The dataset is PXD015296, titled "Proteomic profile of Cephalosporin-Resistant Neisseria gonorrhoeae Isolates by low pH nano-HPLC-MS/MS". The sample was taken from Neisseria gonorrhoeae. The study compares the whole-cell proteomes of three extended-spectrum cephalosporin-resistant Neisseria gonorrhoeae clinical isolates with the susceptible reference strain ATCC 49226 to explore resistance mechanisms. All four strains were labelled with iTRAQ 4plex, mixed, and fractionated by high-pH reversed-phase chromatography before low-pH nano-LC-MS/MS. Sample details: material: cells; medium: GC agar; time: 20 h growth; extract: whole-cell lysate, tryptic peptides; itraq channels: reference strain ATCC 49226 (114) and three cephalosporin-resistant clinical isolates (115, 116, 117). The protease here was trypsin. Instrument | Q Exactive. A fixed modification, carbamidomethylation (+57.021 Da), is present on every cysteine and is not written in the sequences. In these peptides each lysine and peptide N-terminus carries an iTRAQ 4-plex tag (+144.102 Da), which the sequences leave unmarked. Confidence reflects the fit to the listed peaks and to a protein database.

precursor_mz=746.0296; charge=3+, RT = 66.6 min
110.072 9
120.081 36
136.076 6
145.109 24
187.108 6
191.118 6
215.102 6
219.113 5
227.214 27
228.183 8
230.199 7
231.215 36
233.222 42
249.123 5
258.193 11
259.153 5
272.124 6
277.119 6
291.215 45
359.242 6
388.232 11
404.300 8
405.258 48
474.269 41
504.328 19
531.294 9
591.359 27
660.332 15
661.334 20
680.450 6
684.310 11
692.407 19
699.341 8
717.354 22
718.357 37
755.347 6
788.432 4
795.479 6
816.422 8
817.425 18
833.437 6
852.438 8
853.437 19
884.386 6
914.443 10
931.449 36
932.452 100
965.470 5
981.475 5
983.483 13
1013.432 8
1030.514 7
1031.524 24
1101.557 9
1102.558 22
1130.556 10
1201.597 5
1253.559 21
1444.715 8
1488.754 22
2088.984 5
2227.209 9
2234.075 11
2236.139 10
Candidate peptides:
#1 NFYDAEEYHQDYLIK (strong)
Theoretical neutral mass: 2235.0728 Da; Matched intensity: 17%; Bonds covered: 9 of 14; Source protein: Peptide methionine sulfoxide reductase MsrA/MsrB (msrAB, P14930); Position in protein: 329-343; Taxon: Neisseria gonorrhoeae; Neutral mass: 2235.067 Da; Residues the ladder does not order: F2-D4, Y8-Q10, Y12-L13
Peak identities: {"y1": 291.215, "y2": 404.300, "y4": 680.450, "y5": 795.479, "b1": 259.153, "b4": 684.310, "b5": 755.347, "b6": 884.386, "b7": 1013.432, "imm(H)": 110.072, "imm(F)": 120.081, "imm(Y)": 136.076, "tag ion": 145.109}